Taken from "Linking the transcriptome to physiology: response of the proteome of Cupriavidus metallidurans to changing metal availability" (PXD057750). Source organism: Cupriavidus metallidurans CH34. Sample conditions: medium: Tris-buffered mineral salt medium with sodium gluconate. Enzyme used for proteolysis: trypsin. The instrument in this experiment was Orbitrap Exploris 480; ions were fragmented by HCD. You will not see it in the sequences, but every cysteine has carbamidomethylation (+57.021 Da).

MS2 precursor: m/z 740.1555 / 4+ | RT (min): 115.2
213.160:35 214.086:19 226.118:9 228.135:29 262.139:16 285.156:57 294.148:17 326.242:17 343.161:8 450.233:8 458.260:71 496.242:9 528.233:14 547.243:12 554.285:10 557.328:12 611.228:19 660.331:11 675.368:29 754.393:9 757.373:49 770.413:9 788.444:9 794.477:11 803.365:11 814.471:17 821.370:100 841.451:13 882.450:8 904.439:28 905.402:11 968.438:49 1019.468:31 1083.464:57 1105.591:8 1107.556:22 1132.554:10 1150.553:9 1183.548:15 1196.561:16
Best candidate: IVIIGTGGTIAGAGAAATNTAAYQSAVVPVDK
Confidence: 0.60
Observed mass: 2956.593 Da
Ion assignments: 213.16 b2 | 262.14 y2 | 326.24 b3 | 458.26 y4 | 557.33 y5 | 794.48 b9-H2O | 814.47 y8 | 1105.59 y10